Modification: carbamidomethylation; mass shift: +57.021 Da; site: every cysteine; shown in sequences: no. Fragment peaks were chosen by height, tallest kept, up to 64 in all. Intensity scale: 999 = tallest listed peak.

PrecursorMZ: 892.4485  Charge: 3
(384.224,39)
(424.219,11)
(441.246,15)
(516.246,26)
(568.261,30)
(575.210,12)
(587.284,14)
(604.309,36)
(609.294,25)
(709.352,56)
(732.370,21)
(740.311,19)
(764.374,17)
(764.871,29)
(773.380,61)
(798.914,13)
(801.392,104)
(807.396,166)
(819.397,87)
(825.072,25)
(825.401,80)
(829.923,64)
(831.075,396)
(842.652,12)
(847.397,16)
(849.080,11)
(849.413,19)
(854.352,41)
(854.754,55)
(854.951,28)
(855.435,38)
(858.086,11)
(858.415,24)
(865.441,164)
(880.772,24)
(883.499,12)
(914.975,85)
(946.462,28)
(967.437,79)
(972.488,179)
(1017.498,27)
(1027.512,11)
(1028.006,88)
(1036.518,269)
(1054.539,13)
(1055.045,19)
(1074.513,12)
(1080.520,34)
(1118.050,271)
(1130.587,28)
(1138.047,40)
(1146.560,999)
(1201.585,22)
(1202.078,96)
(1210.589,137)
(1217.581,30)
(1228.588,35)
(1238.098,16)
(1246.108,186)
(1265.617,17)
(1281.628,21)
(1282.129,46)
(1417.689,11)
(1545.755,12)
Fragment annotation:
- 384.224: b4
- 424.219: b5-NH3
- 441.246: b5
- 568.261: y4
- 587.284: b6-NH3
- 604.309: b6
- 609.294: y10++
- 709.352: y12++
- 732.370: b7
- 740.311: y6
- 764.374: y13-H2O++
- 764.871: y13-NH3++
- 773.380: y13++
- 807.396: y21+++
- 819.397: a8
- 829.923: y14++
- 831.075: y22+++
- 847.397: b8
- 854.352: y7
- 854.754: y23+++
- 854.951: b16++
- 865.441: y15++
- 914.975: y16++
- 946.462: b9
- 967.437: y8
- 972.488: y17++
- 1017.498: b10
- 1027.512: y18-H2O++
- 1028.006: y18-NH3++
- 1036.518: y18++
- 1054.539: b20++
- 1055.045: b20++ iso1
- 1080.520: y9
- 1118.050: y19++
- 1130.587: b11
- 1138.047: y20-NH3++
- 1146.560: y20++
- 1201.585: y21-H2O++
- 1202.078: y21-NH3++
- 1210.589: y21++
- 1217.581: y10
- 1246.108: y22++
- 1281.628: y23++
- 1282.129: y23++ iso1
- 1417.689: y12
- 1545.755: y13
Top hit: LAAQGYQDVAIQSLHIINGDEYEK, probability 99%
Modifications: none
Formula: C118H183N31O40
Theoretical neutral mass: 2674.3239 Da
Mass error: -0.1 ppm
Bond coverage: 18 of 23
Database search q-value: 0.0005
Observed mass: 2674.324 Da
Order taken from the database: S13-L14, G19-D20, E21-K24

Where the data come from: Sample from Salmonella enterica subsp. enterica serovar Typhimurium str. LT2. The sample: strain: LT2; treatment: DSSO cross-linker. The digestion used trypsin. Spectra were recorded on Orbitrap Fusion Lumos using CID fragmentation.